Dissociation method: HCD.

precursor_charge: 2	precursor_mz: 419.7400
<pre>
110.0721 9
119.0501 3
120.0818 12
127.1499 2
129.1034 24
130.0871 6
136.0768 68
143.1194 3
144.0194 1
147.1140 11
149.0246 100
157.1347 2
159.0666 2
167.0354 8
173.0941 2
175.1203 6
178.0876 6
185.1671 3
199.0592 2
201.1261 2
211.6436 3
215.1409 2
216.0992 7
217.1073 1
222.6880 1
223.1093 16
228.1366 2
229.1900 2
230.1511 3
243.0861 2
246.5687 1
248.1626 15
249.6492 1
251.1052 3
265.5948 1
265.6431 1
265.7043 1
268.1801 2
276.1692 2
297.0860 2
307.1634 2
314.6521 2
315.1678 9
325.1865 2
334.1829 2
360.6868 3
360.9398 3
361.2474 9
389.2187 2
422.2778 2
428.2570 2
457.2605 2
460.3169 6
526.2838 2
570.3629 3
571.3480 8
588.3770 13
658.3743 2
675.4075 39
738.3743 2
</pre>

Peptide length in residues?
It has 7 residues.

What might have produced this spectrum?
YSQVITK, probability 0.99

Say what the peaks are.
- 129.1034: y1-H2O
- 130.0871: y1-NH3
- 136.0768: Imm-Y
- 147.1140: y1
- 215.1409: internal-IT
- 216.0992: internal-SQ
- 223.1093: a2
- 228.1366: internal-QV
- 230.1511: y2-H2O
- 248.1626: y2
- 251.1052: b2
- 315.1678: internal-SQV
- 361.2474: y3
- 428.2570: internal-SQVI
- 460.3169: y4
- 570.3629: y5-H2O
- 571.3480: y5-NH3
- 588.3770: y5
- 675.4075: y6

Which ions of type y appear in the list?
y1, y2, y3, y4, y5 and y6.

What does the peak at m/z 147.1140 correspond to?
m/z 147.1140 corresponds to y1, i.e. the last residue (K), charge 1+.

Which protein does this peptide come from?
Bifunctional glutamate/proline--tRNA ligase (EPRS1, P07814), residues 1028 to 1034.

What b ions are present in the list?
b2.